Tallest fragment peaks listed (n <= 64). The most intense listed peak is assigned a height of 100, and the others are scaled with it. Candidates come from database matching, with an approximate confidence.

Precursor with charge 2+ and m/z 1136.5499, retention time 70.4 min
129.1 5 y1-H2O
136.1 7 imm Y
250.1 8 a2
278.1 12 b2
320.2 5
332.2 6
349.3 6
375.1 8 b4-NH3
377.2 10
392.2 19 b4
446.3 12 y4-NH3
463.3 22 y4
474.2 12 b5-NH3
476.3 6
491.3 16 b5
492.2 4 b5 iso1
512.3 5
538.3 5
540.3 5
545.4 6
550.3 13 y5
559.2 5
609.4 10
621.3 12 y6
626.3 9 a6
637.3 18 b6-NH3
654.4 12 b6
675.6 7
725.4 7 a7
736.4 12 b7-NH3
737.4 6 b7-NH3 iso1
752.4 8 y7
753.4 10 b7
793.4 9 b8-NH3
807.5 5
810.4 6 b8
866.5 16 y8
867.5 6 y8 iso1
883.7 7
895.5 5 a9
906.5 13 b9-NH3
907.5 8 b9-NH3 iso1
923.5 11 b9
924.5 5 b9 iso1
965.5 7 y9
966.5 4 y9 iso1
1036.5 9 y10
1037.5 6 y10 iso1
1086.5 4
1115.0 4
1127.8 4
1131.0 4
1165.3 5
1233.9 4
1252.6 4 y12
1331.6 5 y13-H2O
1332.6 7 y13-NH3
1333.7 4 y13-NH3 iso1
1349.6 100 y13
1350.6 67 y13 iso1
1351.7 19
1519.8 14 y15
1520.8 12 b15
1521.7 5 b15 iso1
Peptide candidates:
  NYGGVYVGLPSEAVNMASSQTK | 99%
Mods: none
Elemental formula: C98H154N26O34S
Calculated mass: 2271.0841 Da
Share of listed intensity explained: 81%
Precursor neutral mass: 2271.085 Da
Residues whose order the peaks leave open: N1-Y2, S11-E12, S19-K22

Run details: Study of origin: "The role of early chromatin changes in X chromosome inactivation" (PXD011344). Organism: Mus musculus. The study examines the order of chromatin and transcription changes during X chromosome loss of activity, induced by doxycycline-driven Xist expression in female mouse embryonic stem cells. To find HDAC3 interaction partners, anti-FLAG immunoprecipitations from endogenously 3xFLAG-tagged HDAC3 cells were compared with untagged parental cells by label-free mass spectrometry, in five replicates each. Recorded for this sample: strain: TX1072 female embryonic stem cell line or derived clone; material: embryonic stem cell nuclear extract; extract: anti-FLAG immunoprecipitation, on-bead digest. Proteolysis was carried out with trypsin. The spectra come from Orbitrap Fusion, and fragmentation was by HCD. Fragments were measured at unit resolution, so match them within 0.5 m/z.